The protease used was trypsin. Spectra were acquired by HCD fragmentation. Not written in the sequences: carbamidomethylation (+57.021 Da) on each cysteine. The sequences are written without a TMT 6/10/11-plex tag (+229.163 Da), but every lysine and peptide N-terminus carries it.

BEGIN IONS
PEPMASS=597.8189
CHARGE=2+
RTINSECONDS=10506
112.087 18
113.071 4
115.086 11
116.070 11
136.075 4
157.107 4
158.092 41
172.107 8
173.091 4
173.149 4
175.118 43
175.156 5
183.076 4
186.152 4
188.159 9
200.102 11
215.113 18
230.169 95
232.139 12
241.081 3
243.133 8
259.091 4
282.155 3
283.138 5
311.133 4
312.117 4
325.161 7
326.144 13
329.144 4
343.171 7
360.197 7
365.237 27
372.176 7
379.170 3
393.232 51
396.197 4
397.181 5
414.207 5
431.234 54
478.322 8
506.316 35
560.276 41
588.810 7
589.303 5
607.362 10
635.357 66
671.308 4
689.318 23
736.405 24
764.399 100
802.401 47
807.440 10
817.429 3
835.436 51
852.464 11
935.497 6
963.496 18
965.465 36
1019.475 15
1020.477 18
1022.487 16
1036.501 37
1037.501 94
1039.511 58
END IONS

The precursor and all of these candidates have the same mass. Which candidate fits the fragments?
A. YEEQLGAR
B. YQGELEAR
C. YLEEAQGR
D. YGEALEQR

The answer is C.

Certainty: 99%
Peak identities:
m/z 175.118: y1
m/z 232.139: y2
m/z 360.197: y3
m/z 431.234: y4
m/z 560.276: y5
m/z 689.318: y6
m/z 802.401: y7
m/z 393.232: b1
m/z 506.316: b2
m/z 635.357: b3
m/z 764.399: b4
m/z 835.436: b5
m/z 963.496: b6
m/z 157.107: y1-H2O
m/z 158.092: y1-NH3
m/z 215.113: y2-NH3
m/z 343.171: y3-NH3
m/z 414.207: y4-NH3
m/z 671.308: y6-H2O
m/z 817.429: b5-H2O
m/z 365.237: a1
m/z 478.322: a2
m/z 607.362: a3
m/z 736.405: a4
m/z 807.440: a5
m/z 935.497: a6
m/z 588.810: precursor-H2O^2
m/z 589.303: precursor-NH3^2
m/z 172.107: int. AQ-CO
m/z 200.102: int. AQ
m/z 241.081: int. EE-H2O
m/z 243.133: int. LE
m/z 259.091: int. EE
m/z 311.133: int. EAQ-H2O
m/z 329.144: int. EAQ
m/z 372.176: int. LEE
m/z 112.087: imm(R-NH3)
m/z 136.075: imm(Y)
m/z 230.169: cleaved tag